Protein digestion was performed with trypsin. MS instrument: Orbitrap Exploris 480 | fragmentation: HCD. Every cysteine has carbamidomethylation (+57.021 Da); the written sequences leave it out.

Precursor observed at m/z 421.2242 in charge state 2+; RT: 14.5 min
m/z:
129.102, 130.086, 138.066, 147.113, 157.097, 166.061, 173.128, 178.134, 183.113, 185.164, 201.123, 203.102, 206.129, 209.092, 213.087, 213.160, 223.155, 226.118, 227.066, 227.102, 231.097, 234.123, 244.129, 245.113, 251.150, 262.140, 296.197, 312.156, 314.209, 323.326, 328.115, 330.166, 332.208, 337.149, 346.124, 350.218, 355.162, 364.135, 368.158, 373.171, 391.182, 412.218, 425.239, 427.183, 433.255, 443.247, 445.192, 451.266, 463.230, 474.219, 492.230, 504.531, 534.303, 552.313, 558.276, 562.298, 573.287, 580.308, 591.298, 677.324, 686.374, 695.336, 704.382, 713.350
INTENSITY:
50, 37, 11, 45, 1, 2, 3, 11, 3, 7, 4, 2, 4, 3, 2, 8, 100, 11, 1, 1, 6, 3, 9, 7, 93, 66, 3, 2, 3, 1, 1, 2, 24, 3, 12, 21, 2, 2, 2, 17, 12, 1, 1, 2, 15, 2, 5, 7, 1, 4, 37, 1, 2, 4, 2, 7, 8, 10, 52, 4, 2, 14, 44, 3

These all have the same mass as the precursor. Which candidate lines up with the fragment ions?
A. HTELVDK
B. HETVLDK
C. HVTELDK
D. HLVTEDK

HLVTEDK, choice D. In terms of matched b and y ions, the counts are 6 for A, 6 for B, 5 for C and 11 for D.

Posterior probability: 99%
Peak identities:
223.16,a2
251.15,b2
262.14,y2
591.30,y5
129.10,y1-H2O
147.11,y1
704.38,y6
130.09,y1-NH3
492.23,y4
332.21,b3-H2O
350.22,b3
373.17,y3-H2O
433.26,b4-H2O
695.34,b6
346.12,int(TED)
391.18,y3
580.31,b5
244.13,y2-H2O
213.16,int(LV)
573.29,y5-H2O
451.27,b4
185.16,int(LV-CO)
562.30,b5-H2O
245.11,y2-NH3
231.10,int(TE)
445.19,int(VTED)
677.32,b6-H2O
474.22,y4-H2O
552.31,a5
201.12,int(VT)
183.11,int(VT-H2O)
173.13,int(VT-CO)
314.21,int(LVT)
296.20,int(LVT-H2O)
312.16,int(VTE-H2O)
686.37,y6-H2O
330.17,int(VTE)
203.10,int(TE-CO)
213.09,int(TE-H2O)
443.25,int(LVTE)
328.12,int(TED-H2O)
412.22,parent-H2O 2+